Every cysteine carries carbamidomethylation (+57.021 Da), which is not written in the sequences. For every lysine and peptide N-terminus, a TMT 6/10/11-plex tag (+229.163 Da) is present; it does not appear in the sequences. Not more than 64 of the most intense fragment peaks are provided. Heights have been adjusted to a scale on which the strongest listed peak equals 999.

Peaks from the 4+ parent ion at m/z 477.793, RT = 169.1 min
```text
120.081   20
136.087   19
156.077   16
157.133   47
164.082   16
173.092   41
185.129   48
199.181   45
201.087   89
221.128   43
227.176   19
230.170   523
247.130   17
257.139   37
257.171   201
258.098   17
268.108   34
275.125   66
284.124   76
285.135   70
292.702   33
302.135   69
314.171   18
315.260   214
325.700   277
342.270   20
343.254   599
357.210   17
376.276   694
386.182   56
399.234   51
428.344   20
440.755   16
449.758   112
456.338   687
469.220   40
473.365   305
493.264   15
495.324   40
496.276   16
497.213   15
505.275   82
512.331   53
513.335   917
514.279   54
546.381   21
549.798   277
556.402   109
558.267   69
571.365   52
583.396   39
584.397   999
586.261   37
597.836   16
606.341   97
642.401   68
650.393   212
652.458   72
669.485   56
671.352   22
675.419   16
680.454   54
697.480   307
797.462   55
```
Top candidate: ILQLLAETFHHK
How sure: near certain
Modified residues: only the fixed ones; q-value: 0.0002; Species: Homo sapiens; Residues the ladder does not order: none
Fragment annotation:
b3 584.40
y2 513.34
y1 376.28
b2 456.34
b1 343.25
cleaved tag 230.17
b4 697.48
y3(2+) 325.70
y7(2+) 549.80
a1 315.26
y3 650.39
y2(2+) 257.17
y5(2+) 449.76
a3 556.40
y8(2+) 606.34
int(AE) 201.09
y6-18(2+) 505.28
int(AET-18) 284.12
int(FH) 285.14
int(AET) 302.14
int(HH) 275.13
a4 669.49
int(TFH) 386.18
y4 797.46
b4-17 680.45
y6(2+) 514.28
y4(2+) 399.23
int(LA) 185.13
int(LA-28) 157.13
int(LL-28) 199.18
int(AE-28) 173.09
y2-18 495.32
int(FH-28) 257.14
a2 428.34
immonium F 120.08
int(LL) 227.18
int(LAE) 314.17
int(HH-28) 247.13
y5-18(2+) 440.76

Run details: The sample analysed here came from Homo sapiens. Experimental condition: material: lung tissue; clinical group: never-smoker lung adenocarcinoma without EGFR or ALK alteration; extract: tryptic peptides, high-pH reversed-phase fraction, global proteome; fraction: 13. Enzyme: trypsin. Fragmentation by HCD; spectra measured on Q Exactive.